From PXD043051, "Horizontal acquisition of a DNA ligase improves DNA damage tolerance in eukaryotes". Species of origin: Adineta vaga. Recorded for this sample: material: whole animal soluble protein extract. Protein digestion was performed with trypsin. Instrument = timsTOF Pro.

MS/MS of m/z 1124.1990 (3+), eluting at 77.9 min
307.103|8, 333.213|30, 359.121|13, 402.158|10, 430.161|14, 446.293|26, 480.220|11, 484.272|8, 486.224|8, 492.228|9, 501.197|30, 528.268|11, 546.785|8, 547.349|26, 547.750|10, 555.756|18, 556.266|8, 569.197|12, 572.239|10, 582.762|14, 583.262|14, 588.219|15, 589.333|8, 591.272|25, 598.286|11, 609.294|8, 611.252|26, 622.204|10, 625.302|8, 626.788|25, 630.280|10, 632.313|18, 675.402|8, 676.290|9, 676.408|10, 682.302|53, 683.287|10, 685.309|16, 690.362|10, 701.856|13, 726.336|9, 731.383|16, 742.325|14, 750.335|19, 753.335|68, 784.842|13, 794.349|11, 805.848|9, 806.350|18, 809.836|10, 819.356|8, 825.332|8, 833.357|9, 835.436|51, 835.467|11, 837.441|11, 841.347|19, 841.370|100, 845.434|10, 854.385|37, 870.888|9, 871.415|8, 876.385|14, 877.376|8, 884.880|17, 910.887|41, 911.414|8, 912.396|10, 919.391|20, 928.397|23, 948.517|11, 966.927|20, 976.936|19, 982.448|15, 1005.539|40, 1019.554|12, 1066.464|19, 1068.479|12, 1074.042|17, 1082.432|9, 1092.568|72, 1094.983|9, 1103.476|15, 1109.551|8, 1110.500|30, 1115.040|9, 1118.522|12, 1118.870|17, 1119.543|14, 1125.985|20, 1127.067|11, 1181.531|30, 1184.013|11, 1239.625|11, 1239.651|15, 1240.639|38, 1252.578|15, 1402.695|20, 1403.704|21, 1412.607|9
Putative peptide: (+42.01)-AAGTHMAATQQAADDQASSLYFSGIC(+57.02)QTISVK
Estimated probability: 0.99
Other possibilities: n/a
PTMs: acetylation on the N-terminus and carbamidomethylation on C26
Chemical formula: C142H224N40O51S2
Cleavages seen: 23 of 31
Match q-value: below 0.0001
Precursor neutral mass: 3369.575 Da
Residues the ladder does not order: A1-H5, D14-Q16, S30-K32
Marked peaks: y3 = 333.213, int(DDQ) = 359.121, y4 = 446.293, b5 = 480.220, y10(2+) = 546.785, y5 = 547.349, b11(2+) = 555.756, b12-NH3(2+) = 582.762, a6 = 583.262, b12(2+) = 591.272, b6 = 611.252, b13(2+) = 626.788, y6 = 675.402, b7 = 682.302, y12(2+) = 701.856, b8 = 753.335, b16(2+) = 805.848, y7 = 835.436, b17(2+) = 841.370, y15(2+) = 845.434, b9 = 854.385, b18-NH3(2+) = 876.385, b18(2+) = 884.880, b19-H2O(2+) = 919.391, b19(2+) = 928.397, y8 = 948.517, b10 = 982.448, y9 = 1005.539, b21(2+) = 1066.464, y10 = 1092.568, b11 = 1110.500, precursor-NH3(3+) = 1118.522, b12 = 1181.531, y11 = 1239.651, b13 = 1252.578, y12 = 1402.695, y12 isotope = 1403.704, b27(2+) = 1412.607